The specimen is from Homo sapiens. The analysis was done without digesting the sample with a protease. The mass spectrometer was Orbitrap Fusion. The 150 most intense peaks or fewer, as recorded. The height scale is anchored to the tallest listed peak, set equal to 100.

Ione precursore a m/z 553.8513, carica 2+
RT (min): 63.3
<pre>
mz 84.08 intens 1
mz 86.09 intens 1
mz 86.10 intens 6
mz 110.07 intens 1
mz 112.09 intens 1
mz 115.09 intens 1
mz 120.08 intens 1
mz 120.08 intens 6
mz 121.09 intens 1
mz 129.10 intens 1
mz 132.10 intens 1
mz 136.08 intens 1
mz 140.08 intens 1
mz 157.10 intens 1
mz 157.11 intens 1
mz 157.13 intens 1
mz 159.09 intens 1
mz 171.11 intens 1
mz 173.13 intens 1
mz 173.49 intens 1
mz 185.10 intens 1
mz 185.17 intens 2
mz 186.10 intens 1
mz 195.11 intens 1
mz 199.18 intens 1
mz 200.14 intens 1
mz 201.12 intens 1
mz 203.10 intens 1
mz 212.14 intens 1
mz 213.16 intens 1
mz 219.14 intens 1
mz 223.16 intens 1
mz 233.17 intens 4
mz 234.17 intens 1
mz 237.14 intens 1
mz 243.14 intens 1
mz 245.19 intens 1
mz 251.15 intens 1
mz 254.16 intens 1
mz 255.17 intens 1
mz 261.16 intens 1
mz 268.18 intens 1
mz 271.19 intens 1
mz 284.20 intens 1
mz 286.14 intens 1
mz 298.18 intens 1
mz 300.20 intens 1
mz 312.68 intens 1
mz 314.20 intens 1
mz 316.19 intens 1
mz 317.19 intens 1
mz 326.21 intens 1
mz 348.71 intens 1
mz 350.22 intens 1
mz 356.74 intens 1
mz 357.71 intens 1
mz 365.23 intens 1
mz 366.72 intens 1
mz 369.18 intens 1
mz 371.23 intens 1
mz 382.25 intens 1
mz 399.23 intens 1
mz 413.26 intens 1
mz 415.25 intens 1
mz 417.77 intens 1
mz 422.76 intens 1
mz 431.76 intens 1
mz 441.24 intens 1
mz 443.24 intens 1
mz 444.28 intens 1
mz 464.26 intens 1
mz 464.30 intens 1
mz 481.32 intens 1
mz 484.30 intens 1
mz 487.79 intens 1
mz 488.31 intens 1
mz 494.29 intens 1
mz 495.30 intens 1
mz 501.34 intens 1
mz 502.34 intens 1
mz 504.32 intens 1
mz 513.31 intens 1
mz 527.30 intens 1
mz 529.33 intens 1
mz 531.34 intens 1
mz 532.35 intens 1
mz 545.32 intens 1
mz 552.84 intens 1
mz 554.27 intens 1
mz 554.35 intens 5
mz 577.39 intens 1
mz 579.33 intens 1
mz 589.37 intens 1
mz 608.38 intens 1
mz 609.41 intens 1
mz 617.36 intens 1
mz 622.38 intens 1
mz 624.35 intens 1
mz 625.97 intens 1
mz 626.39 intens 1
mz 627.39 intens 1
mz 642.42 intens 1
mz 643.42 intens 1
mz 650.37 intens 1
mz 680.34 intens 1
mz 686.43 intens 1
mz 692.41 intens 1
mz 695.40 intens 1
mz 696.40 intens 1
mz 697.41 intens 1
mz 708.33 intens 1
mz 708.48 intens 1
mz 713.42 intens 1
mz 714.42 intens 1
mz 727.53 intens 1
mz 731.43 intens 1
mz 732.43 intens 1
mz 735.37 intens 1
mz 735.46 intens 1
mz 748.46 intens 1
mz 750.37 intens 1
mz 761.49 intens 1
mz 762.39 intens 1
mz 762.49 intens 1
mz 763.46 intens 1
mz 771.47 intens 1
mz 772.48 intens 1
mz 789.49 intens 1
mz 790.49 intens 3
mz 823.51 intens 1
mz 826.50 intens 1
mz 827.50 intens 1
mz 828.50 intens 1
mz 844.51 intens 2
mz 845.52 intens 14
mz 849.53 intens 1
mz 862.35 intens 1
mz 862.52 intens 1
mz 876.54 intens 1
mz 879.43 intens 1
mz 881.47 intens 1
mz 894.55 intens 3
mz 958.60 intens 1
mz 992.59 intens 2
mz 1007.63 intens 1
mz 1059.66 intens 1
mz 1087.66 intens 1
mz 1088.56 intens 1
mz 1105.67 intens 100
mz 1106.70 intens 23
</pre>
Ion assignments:
y1	132.10
y2	245.19
y3	382.25
y4	481.32
y5	609.41
y6	708.48
y7	823.51
y8	894.55
y9	1007.63
y9++	504.32
b2	213.16
b3	284.20
b4	399.23
b6	626.39
b8	862.52
b8++	431.76
b9++	488.31
y8-H2O	876.54
b6-H2O	608.38
b8-H2O	844.51
b8-H2O++	422.76
a2	185.17
a4	371.23
p	1106.70
immonium K-NH3	84.08
immonium L/I	86.10
immonium H	110.07
Candidates, best first:
- VLADVKVHIL: 60%